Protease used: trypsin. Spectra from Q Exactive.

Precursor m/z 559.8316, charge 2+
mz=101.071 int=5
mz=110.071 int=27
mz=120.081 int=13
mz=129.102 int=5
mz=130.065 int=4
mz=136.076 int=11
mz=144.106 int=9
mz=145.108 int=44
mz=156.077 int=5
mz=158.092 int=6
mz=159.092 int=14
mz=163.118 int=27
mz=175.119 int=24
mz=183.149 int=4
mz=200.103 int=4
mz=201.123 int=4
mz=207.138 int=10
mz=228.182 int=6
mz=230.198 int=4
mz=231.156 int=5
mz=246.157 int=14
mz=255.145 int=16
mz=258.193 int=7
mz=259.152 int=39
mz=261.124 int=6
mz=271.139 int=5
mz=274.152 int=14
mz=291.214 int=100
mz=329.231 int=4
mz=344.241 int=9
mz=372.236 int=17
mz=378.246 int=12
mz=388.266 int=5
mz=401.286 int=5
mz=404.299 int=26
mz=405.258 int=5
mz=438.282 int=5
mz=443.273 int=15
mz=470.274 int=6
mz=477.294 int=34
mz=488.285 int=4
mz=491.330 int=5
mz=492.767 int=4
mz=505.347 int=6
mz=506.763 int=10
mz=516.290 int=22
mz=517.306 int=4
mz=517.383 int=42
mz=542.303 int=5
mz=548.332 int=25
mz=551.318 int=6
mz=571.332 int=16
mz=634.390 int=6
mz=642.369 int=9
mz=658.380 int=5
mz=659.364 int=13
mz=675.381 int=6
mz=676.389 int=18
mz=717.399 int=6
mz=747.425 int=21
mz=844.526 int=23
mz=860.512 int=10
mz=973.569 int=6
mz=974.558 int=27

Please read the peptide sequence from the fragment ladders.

The precursor sits at m/z 559.8316 with charge 2+, so the neutral mass is 1117.649 Da.

y ladder, starting at 19.018 for water plus a proton, read from the C-terminus:
y1 291.214: +272.196 = K(+144.10)
y2 477.294: +186.080 = W
y3 548.332: +71.038 = A
y4 676.389: +128.057 = Q
y5 747.425: +71.036 = A
y6 860.512: +113.087 = L/I
From: last y ion; to: whole peptide (MH+); difference: 258.14 = N with the terminal +144.10

b ladder, starting at 1.007 for a proton, read from the N-terminus:
b1 259.152: +258.145 = N with the terminal +144.10
b2 372.236: +113.084 = L/I
b3 443.273: +71.037 = A
b4 571.332: +128.059 = Q
b5 642.369: +71.037 = A
The whole peptide (MH+ - H2O) lies 458.28 above the last b ion, matching a gap, perhaps K(+144.10) + W

The peptide in the match is (+144.10)-NIAQAWK(+144.10), at 1117.649 Da by calculation. Telling L from I takes more than these masses.

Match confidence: secure
Matched peaks: 291.214 is y1 | 477.294 is y2 | 548.332 is y3 | 676.389 is y4 | 747.425 is y5 | 860.512 is y6 | 259.152 is b1 | 372.236 is b2 | 443.273 is b3 | 571.332 is b4 | 642.369 is b5 | 658.380 is y4-H2O | 659.364 is y4-NH3 | 231.156 is a1 | 344.241 is a2 | 551.318 is parent-NH3++ | 200.103 is int(AQ) | 271.139 is int(AQA) | 101.071 is immonium Q | 159.092 is immonium W | 145.108 is tag ion